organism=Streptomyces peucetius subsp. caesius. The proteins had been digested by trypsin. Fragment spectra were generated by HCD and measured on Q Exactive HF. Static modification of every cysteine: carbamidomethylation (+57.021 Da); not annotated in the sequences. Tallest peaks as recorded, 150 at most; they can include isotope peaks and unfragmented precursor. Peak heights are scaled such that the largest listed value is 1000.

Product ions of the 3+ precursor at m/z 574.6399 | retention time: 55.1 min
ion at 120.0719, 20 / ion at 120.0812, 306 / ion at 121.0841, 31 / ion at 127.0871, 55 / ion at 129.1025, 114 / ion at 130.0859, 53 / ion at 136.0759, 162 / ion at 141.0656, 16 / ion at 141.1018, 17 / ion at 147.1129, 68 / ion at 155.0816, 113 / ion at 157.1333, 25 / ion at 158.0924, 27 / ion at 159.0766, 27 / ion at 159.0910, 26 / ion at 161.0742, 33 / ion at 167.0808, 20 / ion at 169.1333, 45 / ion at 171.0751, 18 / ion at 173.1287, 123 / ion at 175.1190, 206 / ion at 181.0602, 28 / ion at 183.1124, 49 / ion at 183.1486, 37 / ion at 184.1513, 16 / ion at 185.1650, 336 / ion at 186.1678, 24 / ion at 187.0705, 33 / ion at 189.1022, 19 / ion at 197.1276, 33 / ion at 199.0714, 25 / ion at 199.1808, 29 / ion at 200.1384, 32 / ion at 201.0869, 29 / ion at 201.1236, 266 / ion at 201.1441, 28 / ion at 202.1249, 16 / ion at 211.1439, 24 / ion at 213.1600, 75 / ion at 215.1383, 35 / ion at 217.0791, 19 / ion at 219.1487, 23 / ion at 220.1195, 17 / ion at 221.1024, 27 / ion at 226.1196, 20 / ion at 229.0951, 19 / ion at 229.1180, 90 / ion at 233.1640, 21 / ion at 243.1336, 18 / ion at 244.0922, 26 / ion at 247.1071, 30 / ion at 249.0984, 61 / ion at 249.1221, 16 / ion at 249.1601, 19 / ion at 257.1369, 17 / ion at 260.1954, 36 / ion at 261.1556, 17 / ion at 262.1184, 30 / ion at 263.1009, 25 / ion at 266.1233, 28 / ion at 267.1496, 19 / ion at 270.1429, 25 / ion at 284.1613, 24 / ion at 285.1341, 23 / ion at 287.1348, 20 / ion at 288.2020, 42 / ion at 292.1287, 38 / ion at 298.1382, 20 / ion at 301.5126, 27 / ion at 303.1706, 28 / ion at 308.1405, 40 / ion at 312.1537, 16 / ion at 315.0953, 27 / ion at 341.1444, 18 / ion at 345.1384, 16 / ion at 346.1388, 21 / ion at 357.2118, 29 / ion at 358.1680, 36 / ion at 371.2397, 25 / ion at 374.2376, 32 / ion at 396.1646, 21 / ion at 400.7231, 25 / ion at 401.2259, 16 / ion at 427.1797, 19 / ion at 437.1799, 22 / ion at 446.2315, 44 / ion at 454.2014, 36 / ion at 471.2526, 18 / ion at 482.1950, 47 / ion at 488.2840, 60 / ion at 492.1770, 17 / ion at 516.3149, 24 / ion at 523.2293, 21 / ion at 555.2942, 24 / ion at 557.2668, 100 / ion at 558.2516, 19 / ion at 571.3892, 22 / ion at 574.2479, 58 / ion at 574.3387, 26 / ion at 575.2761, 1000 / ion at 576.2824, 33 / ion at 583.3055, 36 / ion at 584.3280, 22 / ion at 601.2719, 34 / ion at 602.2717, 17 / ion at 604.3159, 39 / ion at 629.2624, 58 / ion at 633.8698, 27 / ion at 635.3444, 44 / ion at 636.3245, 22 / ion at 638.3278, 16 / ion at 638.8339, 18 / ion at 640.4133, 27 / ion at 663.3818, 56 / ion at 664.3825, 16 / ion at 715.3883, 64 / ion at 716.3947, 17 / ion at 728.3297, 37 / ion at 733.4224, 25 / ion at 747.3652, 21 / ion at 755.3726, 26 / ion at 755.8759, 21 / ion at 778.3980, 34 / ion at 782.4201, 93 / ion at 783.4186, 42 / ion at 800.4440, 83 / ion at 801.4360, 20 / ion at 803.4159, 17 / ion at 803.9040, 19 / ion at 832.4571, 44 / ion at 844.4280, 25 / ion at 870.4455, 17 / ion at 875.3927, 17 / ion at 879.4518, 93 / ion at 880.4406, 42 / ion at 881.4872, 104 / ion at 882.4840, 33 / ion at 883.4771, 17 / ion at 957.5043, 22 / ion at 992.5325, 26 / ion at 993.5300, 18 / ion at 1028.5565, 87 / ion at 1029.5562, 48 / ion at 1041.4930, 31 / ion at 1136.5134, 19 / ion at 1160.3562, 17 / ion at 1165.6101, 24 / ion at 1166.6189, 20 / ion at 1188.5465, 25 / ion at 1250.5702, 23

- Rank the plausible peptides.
  VLTDQHFVFFNNLK (confidence 0.99)

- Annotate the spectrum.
  imm(F) (120.0812), imm(F) isotope (121.0841), y1-H2O (129.1025), y1-NH3 (130.0859), y1 (147.1129), a2 (185.1650), a2 isotope (186.1678), b2 (213.1600), y2 (260.1954), TDQ internal (345.1384), y3-NH3 (357.2118), y3 (374.2376), y4-NH3 (471.2526), TDQH internal (482.1950), y4 (488.2840), FFNN internal (523.2293), y9++ (583.3055), y5 (635.3444), y10-NH3++ (638.8339), y12++ (755.3726), y12++ isotope (755.8759), y6 (782.4201), y6 isotope (783.4186), y13-NH3++ (803.4159), y7 (881.4872), y7 isotope (882.4840), y8 (1028.5565), y8 isotope (1029.5562), y9 (1165.6101), y9 isotope (1166.6189)

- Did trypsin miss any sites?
  None were missed.